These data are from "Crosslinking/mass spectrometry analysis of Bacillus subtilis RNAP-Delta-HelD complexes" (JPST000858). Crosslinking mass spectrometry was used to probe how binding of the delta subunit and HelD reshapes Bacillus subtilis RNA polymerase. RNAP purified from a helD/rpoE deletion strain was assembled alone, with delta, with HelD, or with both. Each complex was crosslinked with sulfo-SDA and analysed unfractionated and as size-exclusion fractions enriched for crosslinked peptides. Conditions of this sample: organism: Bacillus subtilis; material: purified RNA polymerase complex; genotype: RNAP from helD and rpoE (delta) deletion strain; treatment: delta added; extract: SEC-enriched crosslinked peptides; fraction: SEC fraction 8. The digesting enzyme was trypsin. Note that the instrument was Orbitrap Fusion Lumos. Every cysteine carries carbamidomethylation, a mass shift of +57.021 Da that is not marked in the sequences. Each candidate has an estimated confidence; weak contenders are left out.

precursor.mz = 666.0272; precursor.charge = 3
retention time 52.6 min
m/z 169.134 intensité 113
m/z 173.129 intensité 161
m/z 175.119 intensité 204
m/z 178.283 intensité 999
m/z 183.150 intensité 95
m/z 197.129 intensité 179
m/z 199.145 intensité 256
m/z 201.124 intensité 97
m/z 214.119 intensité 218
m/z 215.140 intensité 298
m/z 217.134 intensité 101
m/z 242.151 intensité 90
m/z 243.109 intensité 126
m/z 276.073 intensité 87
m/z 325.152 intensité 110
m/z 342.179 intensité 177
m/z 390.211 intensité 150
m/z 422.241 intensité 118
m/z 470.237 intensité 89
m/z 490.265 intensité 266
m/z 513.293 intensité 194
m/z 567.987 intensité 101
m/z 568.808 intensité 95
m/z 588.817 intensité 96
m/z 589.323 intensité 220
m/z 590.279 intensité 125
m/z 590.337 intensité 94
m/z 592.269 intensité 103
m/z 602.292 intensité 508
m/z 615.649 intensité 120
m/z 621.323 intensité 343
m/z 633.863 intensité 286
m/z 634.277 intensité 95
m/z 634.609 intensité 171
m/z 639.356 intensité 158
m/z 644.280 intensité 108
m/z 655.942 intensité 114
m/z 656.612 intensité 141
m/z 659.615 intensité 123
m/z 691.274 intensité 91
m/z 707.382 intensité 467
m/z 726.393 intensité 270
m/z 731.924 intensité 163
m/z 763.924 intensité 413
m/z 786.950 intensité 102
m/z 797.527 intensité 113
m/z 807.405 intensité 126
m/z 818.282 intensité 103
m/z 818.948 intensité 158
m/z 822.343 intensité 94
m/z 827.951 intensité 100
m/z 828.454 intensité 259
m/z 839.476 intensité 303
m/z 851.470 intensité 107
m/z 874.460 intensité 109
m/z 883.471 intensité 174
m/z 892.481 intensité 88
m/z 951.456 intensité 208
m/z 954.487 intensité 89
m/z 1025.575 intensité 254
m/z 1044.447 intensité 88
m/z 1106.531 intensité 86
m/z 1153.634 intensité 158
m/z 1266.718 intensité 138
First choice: VNQQLM(ox)LQSVLHVLSDR (0.99)
Mass error: +1.3 ppm; Neutral mass: 1995.060 Da; Order not shown by the fragments: V1-N2, S9-V10, H12-V13, L14-D16
Marked peaks: 707.38 y12 2+ | 763.92 y13 2+ | 839.48 y7 | 633.86 y11 2+ | 726.39 y6 | 490.27 y4 | 1025.58 y9 | 214.12 b2 | 175.12 y1 | 513.29 y9 2+ | 342.18 b3 | 883.47 y15-NH3 2+ | 731.92 y13-CH4SO 2+ | 818.95 y14-H2O 2+ | 1153.63 y10 | 1266.72 y11 | 325.15 b3-NH3 | 827.95 y14 2+ | 568.81 y10-NH3 2+ | 470.24 b4